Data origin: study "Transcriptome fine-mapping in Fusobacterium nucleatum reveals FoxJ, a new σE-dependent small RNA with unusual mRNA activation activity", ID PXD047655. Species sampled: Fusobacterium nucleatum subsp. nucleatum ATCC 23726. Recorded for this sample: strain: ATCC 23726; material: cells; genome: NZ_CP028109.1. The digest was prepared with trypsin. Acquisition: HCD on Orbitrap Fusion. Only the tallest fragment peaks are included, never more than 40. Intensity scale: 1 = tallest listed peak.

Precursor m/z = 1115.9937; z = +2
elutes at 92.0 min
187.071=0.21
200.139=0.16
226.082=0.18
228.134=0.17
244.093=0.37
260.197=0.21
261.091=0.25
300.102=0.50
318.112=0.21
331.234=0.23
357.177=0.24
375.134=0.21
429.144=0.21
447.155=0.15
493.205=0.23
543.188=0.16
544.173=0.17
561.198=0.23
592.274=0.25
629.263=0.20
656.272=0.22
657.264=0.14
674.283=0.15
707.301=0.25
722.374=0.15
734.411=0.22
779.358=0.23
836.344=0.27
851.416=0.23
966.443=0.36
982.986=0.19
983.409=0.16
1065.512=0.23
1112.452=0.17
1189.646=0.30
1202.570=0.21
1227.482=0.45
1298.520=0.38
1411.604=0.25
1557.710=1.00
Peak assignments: {"y2": 260.197, "y3": 331.234, "y6": 722.374, "y7": 851.416, "y8": 966.443, "y9": 1065.512, "y10": 1202.570, "y13": 1557.710, "y13++": 779.358, "b2": 187.071, "b3": 318.112, "b4": 447.155, "b5": 561.198, "b6": 674.283, "b3-H2O": 300.102, "b4-H2O": 429.144, "b5-H2O": 543.188, "b5-NH3": 544.173, "b6-H2O": 656.272, "internal NI-CO": 200.139, "internal EN-H2O": 226.082, "internal NI": 228.134, "internal EN": 244.093, "internal ME": 261.091, "internal ENI": 357.177, "internal MEN": 375.134, "internal PEEH": 493.205, "internal PEEHV": 592.274, "internal PEEHVD": 707.301}
Call: EGMENIPEEHVDEFEDALK (confident)
Modifications: none
Formula: C95H143N23O37S
Precursor error: -0.3 ppm
Intensity explained: 73%
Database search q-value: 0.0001
Protein: Tetratricopeptide repeat protein (HMPREF0397_0107, D5RA72)
Protein positions: 318-336
Measured neutral mass: 2229.973 Da